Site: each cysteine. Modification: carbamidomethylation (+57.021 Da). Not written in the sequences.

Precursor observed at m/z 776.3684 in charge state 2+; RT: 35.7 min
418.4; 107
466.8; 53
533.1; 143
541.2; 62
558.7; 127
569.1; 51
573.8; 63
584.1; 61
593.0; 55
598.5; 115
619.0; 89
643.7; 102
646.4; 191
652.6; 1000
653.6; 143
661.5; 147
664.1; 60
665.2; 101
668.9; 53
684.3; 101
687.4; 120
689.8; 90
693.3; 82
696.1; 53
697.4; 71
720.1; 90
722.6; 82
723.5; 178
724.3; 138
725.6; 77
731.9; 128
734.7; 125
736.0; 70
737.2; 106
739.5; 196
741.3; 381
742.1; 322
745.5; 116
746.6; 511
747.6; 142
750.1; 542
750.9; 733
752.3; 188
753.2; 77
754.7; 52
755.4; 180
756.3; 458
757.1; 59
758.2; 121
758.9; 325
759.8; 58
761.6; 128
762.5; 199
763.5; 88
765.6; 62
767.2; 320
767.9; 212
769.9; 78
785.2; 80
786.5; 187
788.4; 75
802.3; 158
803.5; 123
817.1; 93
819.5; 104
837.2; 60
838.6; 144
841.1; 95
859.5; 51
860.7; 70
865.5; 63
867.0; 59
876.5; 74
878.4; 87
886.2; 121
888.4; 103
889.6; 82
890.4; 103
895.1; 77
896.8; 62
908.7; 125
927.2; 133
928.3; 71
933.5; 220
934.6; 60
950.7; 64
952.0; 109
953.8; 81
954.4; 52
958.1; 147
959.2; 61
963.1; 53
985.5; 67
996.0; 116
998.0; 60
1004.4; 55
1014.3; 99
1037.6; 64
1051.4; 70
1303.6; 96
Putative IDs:
  FTPDSAMGVLDWGR, probability 99%
Mods: none
Chemical formula: C69H102N18O21S
Precursor mass error: +2.2 ppm
Backbone bonds with an ion: 8 of 13
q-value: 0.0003
Neutral mass: 1550.722 Da
Matched peaks:
418.4	y3
533.1	y4
646.4	y5
745.5	y6
802.3	y7
933.5	y8
1004.4	y9
1303.6	y12
652.6	y12(2+)
619.0	b6
750.1	b7
888.4	b9-H2O
767.2	parent-H2O(2+)
934.6	y8 iso1

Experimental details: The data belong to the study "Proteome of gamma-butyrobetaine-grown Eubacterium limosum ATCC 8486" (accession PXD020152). The sample was sourced from Eubacterium limosum. The peptides come from proteins digested with trypsin. Instrument of acquisition: Orbitrap Fusion. Low-resolution MS/MS; allow 0.5 m/z on fragment masses.